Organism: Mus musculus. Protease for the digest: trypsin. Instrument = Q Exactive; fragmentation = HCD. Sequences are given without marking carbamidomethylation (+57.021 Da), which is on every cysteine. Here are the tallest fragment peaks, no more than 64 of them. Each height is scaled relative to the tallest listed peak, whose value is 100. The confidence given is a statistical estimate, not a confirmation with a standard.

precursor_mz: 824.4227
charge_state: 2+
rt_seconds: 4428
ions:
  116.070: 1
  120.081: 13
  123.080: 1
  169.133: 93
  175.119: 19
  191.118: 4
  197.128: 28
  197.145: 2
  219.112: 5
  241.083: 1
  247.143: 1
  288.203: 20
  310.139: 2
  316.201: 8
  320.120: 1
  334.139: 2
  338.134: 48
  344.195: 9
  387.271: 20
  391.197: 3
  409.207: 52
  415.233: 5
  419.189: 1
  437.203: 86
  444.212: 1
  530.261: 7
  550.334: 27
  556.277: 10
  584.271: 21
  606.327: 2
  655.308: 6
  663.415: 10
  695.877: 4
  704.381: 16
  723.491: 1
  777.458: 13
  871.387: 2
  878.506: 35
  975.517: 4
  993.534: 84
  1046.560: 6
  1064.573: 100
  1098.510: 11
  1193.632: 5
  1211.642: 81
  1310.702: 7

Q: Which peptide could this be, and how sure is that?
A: (-17.03)-QEPVFADTNLYVLR
Conf.: 99%

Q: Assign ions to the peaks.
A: 175.119 (y1) | 288.203 (y2) | 387.271 (y3) | 550.334 (y4) | 663.415 (y5) | 777.458 (y6) | 878.506 (y7) | 993.534 (y8) | 1064.573 (y9) | 1211.642 (y10) | 606.327 (y10++) | 1310.702 (y11) | 704.381 (y12++) | 241.083 (b2) | 338.134 (b3) | 437.203 (b4) | 584.271 (b5) | 655.308 (b6) | 871.387 (b8) | 1098.510 (b10) | 975.517 (y8-H2O) | 1046.560 (y9-H2O) | 1193.632 (y10-H2O) | 695.877 (y12-NH3++) | 320.120 (b3-H2O) | 419.189 (b4-H2O) | 310.139 (a3) | 409.207 (a4) | 556.277 (a5) | 169.133 (int. PV-CO) | 191.118 (int. FA-CO) | 197.128 (int. PV) | 219.112 (int. FA) | 247.143 (int. VF) | 334.139 (int. FAD) | 344.195 (int. PVF) | 391.197 (int. NLY) | 415.233 (int. PVFA) | 444.212 (int. DTNL) | 530.261 (int. PVFAD) | 120.081 (imm. F)

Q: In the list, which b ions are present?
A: b2, b3, b4, b5, b6, b8 and b10.

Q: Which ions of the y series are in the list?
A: y1, y2, y3, y4, y5, y6, y7, y8, y9, y10, y11 and y12.

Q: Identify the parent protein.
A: Histone-lysine N-methyltransferase Smyd1 (Smyd1, P97443), residues 339 to 352.

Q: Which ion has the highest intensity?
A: That peak, m/z 1064.573, is y9: the last 9 residues (ADTNLYVLR), charge 1+.